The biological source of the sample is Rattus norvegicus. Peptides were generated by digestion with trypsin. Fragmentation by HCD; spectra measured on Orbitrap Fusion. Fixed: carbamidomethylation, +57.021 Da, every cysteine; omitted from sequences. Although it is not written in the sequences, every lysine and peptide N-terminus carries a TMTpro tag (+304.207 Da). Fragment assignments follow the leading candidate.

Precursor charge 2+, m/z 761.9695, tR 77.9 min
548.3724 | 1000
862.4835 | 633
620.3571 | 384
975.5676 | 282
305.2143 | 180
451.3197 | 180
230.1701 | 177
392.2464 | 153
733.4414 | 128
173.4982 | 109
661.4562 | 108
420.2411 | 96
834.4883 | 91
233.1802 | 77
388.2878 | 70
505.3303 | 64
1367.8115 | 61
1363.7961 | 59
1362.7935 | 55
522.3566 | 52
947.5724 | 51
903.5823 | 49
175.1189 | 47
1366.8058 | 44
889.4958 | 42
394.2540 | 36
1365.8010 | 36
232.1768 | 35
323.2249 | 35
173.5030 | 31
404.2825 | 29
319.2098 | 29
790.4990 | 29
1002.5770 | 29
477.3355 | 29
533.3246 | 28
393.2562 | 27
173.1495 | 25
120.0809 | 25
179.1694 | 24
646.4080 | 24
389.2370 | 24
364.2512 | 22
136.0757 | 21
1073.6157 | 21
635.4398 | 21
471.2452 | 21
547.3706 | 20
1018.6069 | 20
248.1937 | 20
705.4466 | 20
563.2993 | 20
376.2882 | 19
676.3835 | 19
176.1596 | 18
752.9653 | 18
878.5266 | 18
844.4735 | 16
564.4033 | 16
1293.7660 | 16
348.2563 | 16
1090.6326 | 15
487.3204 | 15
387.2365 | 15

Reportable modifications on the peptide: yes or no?
No modifications to list.

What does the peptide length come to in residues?
8 amino acid residues.

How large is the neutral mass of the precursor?
The value is 1521.924 Da, the product of (m/z − 1.00728) and 2.

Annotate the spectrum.
intact tag at 305.2143, a(1) at 364.2512, y(4)-NH3++ at 387.2365, b(1) at 392.2464, y(1) at 451.3197, int. LDLE at 471.2452, a(2) at 477.3355, b(2)-H2O at 487.3204, b(2) at 505.3303, y(2) at 548.3724, b(3) at 620.3571, y(3) at 661.4562, a(4) at 705.4466, b(4) at 733.4414, p-H2O++ at 752.9653, y(4) at 790.4990, a(5) at 834.4883, b(5)-H2O at 844.4735, b(5) at 862.4835, y(5) at 903.5823, a(6) at 947.5724, b(6) at 975.5676, y(6) at 1018.6069

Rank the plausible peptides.
SLDLEIPK (very strong, 99%)

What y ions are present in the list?
y1, y2, y3, y4, y5 and y6.

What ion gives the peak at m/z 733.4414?
The peak at m/z 733.4414 is b(4): the first 4 residues (SLDL), charge 1+.